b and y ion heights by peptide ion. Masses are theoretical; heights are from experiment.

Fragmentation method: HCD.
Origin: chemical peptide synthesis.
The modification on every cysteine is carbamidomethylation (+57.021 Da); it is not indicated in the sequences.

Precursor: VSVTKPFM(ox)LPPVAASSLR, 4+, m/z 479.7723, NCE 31
[
picco 175.119 int. 356 "y1"
picco 187.108 int. 206 "b2"
picco 231.637 int. 20 "y4^2"
picco 288.203 int. 127 "y2"
picco 375.235 int. 259 "y3"
picco 400.735 int. 25 "y8^2"
picco 449.261 int. 156 "y9^2"
picco 453.741 int. 373 "b8^2"
picco 462.267 int. 731 "y4"
picco 510.283 int. 286 "b9^2"
picco 533.304 int. 655 "y5"
picco 558.810 int. 52 "b10^2"
picco 604.341 int. 999 "y6"
picco 606.338 int. 55 "y17^3"
picco 692.389 int. 43 "b13^2"
picco 703.410 int. 134 "y7"
picco 765.429 int. 46 "y14^2"
picco 771.423 int. 159 "b15^2"
picco 800.462 int. 217 "y8"
picco 871.482 int. 61 "b17^2"
picco 897.515 int. 89 "y9"
picco 906.475 int. 84 "b8"
picco 1019.559 int. 92 "b9"
]

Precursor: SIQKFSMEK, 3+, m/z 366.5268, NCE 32
[
picco 147.113 int. 999 "y1"
picco 201.123 int. 300 "b2"
picco 276.155 int. 587 "y2"
picco 329.182 int. 19 "b3"
picco 385.199 int. 56 "y6^2"
picco 407.196 int. 401 "y3"
picco 494.228 int. 792 "y4"
picco 641.296 int. 774 "y5"
picco 769.391 int. 136 "y6"
picco 897.450 int. 19 "y7"
]

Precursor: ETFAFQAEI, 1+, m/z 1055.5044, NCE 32
[
picco 231.098 int. 220 "b2"
picco 378.166 int. 692 "b3"
picco 449.203 int. 999 "b4"
picco 460.240 int. 135 "y4"
picco 596.271 int. 241 "b5"
picco 724.330 int. 166 "b6"
picco 795.367 int. 198 "b7"
]

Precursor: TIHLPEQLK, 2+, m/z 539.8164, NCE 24
[
picco 147.113 int. 27 "y1"
picco 215.139 int. 42 "b2"
picco 260.197 int. 12 "y2"
picco 352.198 int. 195 "b3"
picco 388.255 int. 10 "y3"
picco 410.222 int. 7 "b7^2"
picco 432.751 int. 999 "y7^2"
picco 465.282 int. 131 "b4"
picco 466.764 int. 4 "b8^2"
picco 489.293 int. 30 "y8^2"
picco 517.298 int. 5 "y4"
picco 614.351 int. 310 "y5"
picco 691.377 int. 12 "b6"
picco 727.435 int. 160 "y6"
picco 819.436 int. 19 "b7"
picco 864.494 int. 127 "y7"
picco 932.520 int. 24 "b8"
]

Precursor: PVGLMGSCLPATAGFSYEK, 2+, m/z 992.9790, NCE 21
[
picco 147.113 int. 100 "y1"
picco 197.128 int. 108 "b2"
picco 254.150 int. 141 "b3"
picco 276.155 int. 74 "y2"
picco 367.234 int. 372 "b4"
picco 439.219 int. 74 "y3"
picco 498.274 int. 347 "b5"
picco 526.251 int. 150 "y4"
picco 555.296 int. 88 "b6"
picco 642.328 int. 97 "b7"
picco 673.319 int. 39 "y5"
picco 730.341 int. 195 "y6"
picco 801.378 int. 170 "y7"
picco 802.359 int. 186 "b8"
picco 894.918 int. 206 "y17^2"
picco 902.425 int. 112 "y8"
picco 915.443 int. 547 "b9"
picco 944.453 int. 42 "y18^2"
picco 973.463 int. 37 "y9"
picco 1070.515 int. 999 "y10"
picco 1083.533 int. 104 "b11"
picco 1183.599 int. 209 "y11"
picco 1184.580 int. 173 "b12"
picco 1255.617 int. 77 "b13"
picco 1343.630 int. 150 "y12"
picco 1430.662 int. 83 "y13"
picco 1459.707 int. 48 "b15"
picco 1487.683 int. 374 "y14"
picco 1618.724 int. 170 "y15"
picco 1788.829 int. 39 "y17"
]

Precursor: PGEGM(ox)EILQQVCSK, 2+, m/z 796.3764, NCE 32
[
picco 147.113 int. 312 "y1"
picco 155.081 int. 278 "b2"
picco 234.145 int. 331 "y2"
picco 284.124 int. 431 "b3"
picco 341.146 int. 149 "b4"
picco 394.175 int. 999 "y3"
picco 488.181 int. 141 "b5"
picco 493.244 int. 415 "y4"
picco 617.224 int. 316 "b6"
picco 621.302 int. 280 "y5"
picco 730.308 int. 408 "b7"
picco 749.361 int. 457 "y6"
picco 843.392 int. 280 "b8"
picco 862.445 int. 694 "y7"
picco 971.450 int. 184 "b9"
picco 975.529 int. 243 "y8"
picco 1099.509 int. 192 "b10"
picco 1104.572 int. 306 "y9"
picco 1198.577 int. 178 "b11"
picco 1251.607 int. 81 "y10"
picco 1308.629 int. 72 "y11"
picco 1494.693 int. 72 "y13"
]

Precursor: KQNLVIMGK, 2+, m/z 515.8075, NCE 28
[
picco 147.113 int. 771 "y1"
picco 204.134 int. 438 "y2"
picco 257.161 int. 91 "b2"
picco 335.175 int. 402 "y3"
picco 448.259 int. 215 "y4"
picco 547.327 int. 144 "y5"
picco 583.356 int. 143 "b5"
picco 660.411 int. 86 "y6"
picco 696.440 int. 282 "b6"
picco 774.454 int. 524 "y7"
picco 827.481 int. 277 "b7"
picco 884.502 int. 337 "b8"
picco 902.513 int. 999 "y8"
]

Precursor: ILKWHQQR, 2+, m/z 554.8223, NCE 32
[
picco 175.119 int. 174 "y1"
picco 227.175 int. 132 "b2"
picco 303.178 int. 38 "y2"
picco 355.270 int. 43 "b3"
picco 377.691 int. 90 "y5^2"
picco 431.236 int. 215 "y3"
picco 441.738 int. 806 "y6^2"
picco 498.280 int. 523 "y7^2"
picco 541.350 int. 160 "b4"
picco 568.295 int. 779 "y4"
picco 754.374 int. 999 "y5"
picco 882.469 int. 659 "y6"
picco 995.553 int. 77 "y7"
]

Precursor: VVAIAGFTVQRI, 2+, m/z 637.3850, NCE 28
[
picco 132.102 int. 28 "y1"
picco 199.144 int. 716 "b2"
picco 270.181 int. 999 "b3"
picco 288.203 int. 75 "y2"
picco 383.265 int. 170 "b4"
picco 416.262 int. 80 "y3"
picco 446.256 int. 28 "y8^2"
picco 454.302 int. 92 "b5"
picco 511.324 int. 26 "b6"
picco 515.330 int. 82 "y4"
picco 616.378 int. 195 "y5"
picco 763.446 int. 119 "y6"
picco 820.468 int. 544 "y7"
picco 891.505 int. 560 "y8"
picco 1004.589 int. 102 "y9"
picco 1075.626 int. 168 "y10"
]

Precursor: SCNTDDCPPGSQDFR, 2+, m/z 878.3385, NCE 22
[
picco 175.119 int. 45 "y1"
picco 248.070 int. 77 "b2"
picco 322.187 int. 98 "y2"
picco 362.113 int. 34 "b3"
picco 437.214 int. 69 "y3"
picco 452.220 int. 5 "y8^2"
picco 463.161 int. 65 "b4"
picco 565.273 int. 63 "y4"
picco 578.188 int. 67 "b5"
picco 652.305 int. 50 "y5"
picco 693.214 int. 138 "b6"
picco 709.326 int. 45 "y6"
picco 754.807 int. 105 "y13^2"
picco 806.379 int. 171 "y7"
picco 834.823 int. 6 "y14^2"
picco 853.245 int. 334 "b7"
picco 903.432 int. 999 "y8"
picco 950.298 int. 42 "b8"
picco 1047.351 int. 13 "b9"
picco 1063.463 int. 169 "y9"
picco 1104.372 int. 27 "b10"
picco 1178.490 int. 82 "y10"
picco 1191.404 int. 29 "b11"
picco 1293.516 int. 74 "y11"
picco 1319.463 int. 18 "b12"
picco 1394.564 int. 37 "y12"
picco 1434.490 int. 26 "b13"
picco 1508.607 int. 31 "y13"
picco 1581.558 int. 13 "b14"
]

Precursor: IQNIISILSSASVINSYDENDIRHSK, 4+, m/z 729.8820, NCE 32
[
picco 147.113 int. 251 "y1"
picco 234.145 int. 82 "y2"
picco 242.150 int. 258 "b2"
picco 356.193 int. 101 "b3"
picco 371.204 int. 108 "y3"
picco 469.277 int. 278 "b4"
picco 527.305 int. 105 "y4"
picco 557.268 int. 39 "y9^2"
picco 582.361 int. 181 "b5"
picco 638.799 int. 122 "y10^2"
picco 640.389 int. 144 "y5"
picco 669.393 int. 325 "b6"
picco 682.315 int. 124 "y11^2"
picco 712.350 int. 157 "y19^3"
picco 739.337 int. 488 "y12^2"
picco 782.477 int. 273 "b7"
picco 795.879 int. 921 "y13^2"
picco 845.413 int. 410 "y14^2"
picco 854.445 int. 111 "y23^3"
picco 869.459 int. 121 "y7"
picco 888.929 int. 999 "y15^2"
picco 892.459 int. 100 "y24^3"
picco 924.448 int. 478 "y16^2"
picco 967.964 int. 475 "y17^2"
picco 998.501 int. 113 "y8"
picco 1011.480 int. 775 "y18^2"
picco 1068.022 int. 139 "y19^2"
picco 1363.624 int. 75 "y11"
picco 1477.667 int. 92 "y12"
]

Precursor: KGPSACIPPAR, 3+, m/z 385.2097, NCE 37
[
picco 172.108 int. 41 "y3^2"
picco 175.119 int. 675 "y1"
picco 186.124 int. 91 "b2"
picco 220.634 int. 139 "y4^2"
picco 246.156 int. 61 "y2"
picco 283.176 int. 126 "b3"
picco 343.209 int. 559 "y3"
picco 370.208 int. 47 "b4"
picco 406.210 int. 37 "b8^2"
picco 440.262 int. 999 "y4"
picco 553.346 int. 52 "y5"
picco 601.276 int. 172 "b6"
picco 713.376 int. 41 "y6"
]